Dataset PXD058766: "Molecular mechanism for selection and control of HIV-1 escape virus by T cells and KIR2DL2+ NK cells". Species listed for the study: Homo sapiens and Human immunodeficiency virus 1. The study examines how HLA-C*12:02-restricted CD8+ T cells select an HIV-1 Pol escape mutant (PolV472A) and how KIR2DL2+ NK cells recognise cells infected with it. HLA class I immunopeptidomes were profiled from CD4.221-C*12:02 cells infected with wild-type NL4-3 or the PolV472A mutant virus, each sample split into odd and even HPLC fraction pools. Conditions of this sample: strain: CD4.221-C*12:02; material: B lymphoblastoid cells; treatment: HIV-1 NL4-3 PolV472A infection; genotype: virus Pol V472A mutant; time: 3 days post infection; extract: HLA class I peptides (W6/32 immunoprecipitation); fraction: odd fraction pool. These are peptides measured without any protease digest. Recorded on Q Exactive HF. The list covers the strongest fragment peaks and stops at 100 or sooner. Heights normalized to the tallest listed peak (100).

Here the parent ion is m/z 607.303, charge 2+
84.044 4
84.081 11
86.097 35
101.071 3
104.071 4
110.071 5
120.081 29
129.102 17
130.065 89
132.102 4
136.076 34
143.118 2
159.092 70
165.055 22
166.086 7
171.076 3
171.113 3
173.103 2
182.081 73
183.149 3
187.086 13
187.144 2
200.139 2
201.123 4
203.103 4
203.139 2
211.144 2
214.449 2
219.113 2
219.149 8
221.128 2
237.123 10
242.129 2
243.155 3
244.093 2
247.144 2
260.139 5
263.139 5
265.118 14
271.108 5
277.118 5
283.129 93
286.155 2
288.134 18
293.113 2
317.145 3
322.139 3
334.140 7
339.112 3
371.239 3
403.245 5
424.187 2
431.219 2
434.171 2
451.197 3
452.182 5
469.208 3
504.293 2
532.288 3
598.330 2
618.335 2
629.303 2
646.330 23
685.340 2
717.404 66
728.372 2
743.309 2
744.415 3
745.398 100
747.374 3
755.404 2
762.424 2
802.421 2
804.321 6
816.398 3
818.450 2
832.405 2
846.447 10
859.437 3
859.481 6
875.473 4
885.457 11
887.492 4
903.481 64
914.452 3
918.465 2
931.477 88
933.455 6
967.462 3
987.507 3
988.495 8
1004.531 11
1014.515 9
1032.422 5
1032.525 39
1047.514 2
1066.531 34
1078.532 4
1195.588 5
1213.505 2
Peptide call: FVRENVWTY (99%)
PTMs: none
Calculated mass: 1212.5928 Da
Backbone bonds with an ion: 8 of 8
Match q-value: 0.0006
Observed mass: 1212.591 Da
Stretches of unproven order: none
Marked peaks:
182.08	y1 +Y
283.13	y2 +T
469.21	y3 +W
967.46	y7
1066.53	y8 +V
247.14	b2 +FV
403.25	b3 +R
532.29	b4 +E
646.33	b5 +N
745.40	b6 +V
931.48	b7 +W
1032.53	b8 +T
265.12	y2-H2O
451.20	y3-H2O
629.30	b5-NH3
728.37	b6-NH3
914.45	b7-NH3
1014.52	b8-H2O
219.15	a2
504.29	a4
618.34	a5
717.40	a6
903.48	a7
1004.53	a8
244.09	internal-EN
260.14	internal-WT-CO
286.16	internal-VW
288.13	internal-WT
84.04	immonium E-H2O
120.08	immonium F
136.08	immonium Y
159.09	immonium W